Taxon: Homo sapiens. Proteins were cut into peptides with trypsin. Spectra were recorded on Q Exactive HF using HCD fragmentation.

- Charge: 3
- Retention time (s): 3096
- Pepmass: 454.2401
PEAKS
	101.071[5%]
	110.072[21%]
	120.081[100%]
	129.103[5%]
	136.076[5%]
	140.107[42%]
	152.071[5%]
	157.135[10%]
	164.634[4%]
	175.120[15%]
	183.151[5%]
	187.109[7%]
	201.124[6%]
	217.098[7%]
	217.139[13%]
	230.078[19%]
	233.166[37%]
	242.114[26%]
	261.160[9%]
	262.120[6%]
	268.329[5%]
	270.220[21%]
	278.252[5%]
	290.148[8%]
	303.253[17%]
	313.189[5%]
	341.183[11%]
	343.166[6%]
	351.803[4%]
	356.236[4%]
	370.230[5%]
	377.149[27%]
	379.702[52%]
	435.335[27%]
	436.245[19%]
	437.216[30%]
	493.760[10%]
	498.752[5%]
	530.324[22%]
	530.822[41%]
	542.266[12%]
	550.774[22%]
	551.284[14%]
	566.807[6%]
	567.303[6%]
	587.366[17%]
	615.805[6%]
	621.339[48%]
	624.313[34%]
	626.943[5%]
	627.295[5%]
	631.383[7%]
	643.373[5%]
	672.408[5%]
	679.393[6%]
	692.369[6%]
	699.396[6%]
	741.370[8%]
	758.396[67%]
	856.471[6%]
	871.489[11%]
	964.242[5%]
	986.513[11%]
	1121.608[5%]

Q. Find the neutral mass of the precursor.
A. Multiplying (m/z − 1.00728) by 3 gives a neutral mass of 1359.698 Da.

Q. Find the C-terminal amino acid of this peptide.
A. Aspartate, i.e. D.

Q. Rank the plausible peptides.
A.
1. LFNDIHK[+56.0262]FRD	good, 90%

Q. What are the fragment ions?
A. 110.07 -> immonium H, 120.08 -> immonium F, 230.08 -> ND internal, 233.17 -> a2, 261.16 -> b2, 262.12 -> FN internal, 290.15 -> y2, 377.15 -> FND internal, 379.70 -> y5 2+, 436.25 -> y6 2+, 437.22 -> y3, 493.76 -> y7 2+, 542.27 -> y8-NH3 2+, 550.77 -> y8 2+, 615.81 -> y9-NH3 2+, 621.34 -> y4, 624.31 -> y9 2+, 741.37 -> y5-NH3, 758.40 -> y5, 871.49 -> y6, 986.51 -> y7

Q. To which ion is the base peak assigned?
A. m/z 120.081 is immonium F: the immonium ion of phenylalanine.

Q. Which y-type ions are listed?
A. y2, y3, y4, y5, y6, y7, y8 and y9.